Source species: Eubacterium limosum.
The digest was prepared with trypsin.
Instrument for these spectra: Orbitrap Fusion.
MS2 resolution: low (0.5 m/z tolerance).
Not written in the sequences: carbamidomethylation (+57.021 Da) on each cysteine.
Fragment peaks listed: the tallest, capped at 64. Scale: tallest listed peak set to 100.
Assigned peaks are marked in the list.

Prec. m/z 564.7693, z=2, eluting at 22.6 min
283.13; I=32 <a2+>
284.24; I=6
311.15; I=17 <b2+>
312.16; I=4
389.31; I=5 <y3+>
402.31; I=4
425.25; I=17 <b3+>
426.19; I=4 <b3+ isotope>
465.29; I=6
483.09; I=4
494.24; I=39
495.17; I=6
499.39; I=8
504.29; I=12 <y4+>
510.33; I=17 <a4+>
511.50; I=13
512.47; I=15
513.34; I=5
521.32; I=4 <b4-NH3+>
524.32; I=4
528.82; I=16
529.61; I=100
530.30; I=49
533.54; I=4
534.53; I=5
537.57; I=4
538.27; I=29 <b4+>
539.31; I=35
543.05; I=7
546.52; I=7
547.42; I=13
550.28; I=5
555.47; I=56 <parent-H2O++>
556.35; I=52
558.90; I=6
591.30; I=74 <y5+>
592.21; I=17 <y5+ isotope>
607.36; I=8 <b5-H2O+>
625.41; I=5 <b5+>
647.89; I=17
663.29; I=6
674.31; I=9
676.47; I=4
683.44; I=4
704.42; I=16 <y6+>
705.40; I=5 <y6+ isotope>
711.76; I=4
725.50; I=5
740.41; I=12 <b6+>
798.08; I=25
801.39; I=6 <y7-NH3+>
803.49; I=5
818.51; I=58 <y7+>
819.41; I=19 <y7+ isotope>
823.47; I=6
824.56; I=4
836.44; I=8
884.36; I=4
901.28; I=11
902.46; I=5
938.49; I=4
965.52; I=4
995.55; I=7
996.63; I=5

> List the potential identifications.
YFNISDQNK
Est. probability: 0.99
Alternative assignments: none close

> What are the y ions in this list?
y3, y4, y5, y6 and y7.

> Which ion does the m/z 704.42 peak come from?
m/z 704.42 is y6+: the last 6 residues (ISDQNK), charge 1+.